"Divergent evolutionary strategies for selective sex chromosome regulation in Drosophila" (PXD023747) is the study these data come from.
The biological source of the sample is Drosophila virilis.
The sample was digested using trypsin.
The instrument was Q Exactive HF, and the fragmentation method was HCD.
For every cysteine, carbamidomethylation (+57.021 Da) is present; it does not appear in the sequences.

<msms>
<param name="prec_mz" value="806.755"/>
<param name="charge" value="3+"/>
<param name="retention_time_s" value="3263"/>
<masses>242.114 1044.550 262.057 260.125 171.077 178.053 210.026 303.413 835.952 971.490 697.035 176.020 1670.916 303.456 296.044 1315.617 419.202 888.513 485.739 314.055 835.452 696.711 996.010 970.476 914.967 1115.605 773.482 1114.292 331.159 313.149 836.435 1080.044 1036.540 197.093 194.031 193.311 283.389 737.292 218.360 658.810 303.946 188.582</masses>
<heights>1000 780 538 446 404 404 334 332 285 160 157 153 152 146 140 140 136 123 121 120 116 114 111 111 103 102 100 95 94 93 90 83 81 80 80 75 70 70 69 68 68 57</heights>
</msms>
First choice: STAAPPSHPPTQQMVDASIKNLK - 0.90
Mods: none | Chemical formula: C104H172N30O34S | Share of listed intensity explained: 45% | Cleavages seen: 8 of 22 | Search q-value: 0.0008 | Residues whose order the peaks leave open: S1-T2, P6-H8, P9-V15, A17-N21, L22-K23
Annotated peaks: 171.077: b_2-H2O; 242.114: b_3-H2O; 260.125: b_3; 313.149: b_4-H2O; 331.159: b_4; 419.202: internal PPSH; 773.482: y_7; 835.452: y_15²⁺; 888.513: y_8; 996.010: y_18²⁺; 1044.550: y_19²⁺; 1080.044: b_21²⁺; 1115.605: y_21²⁺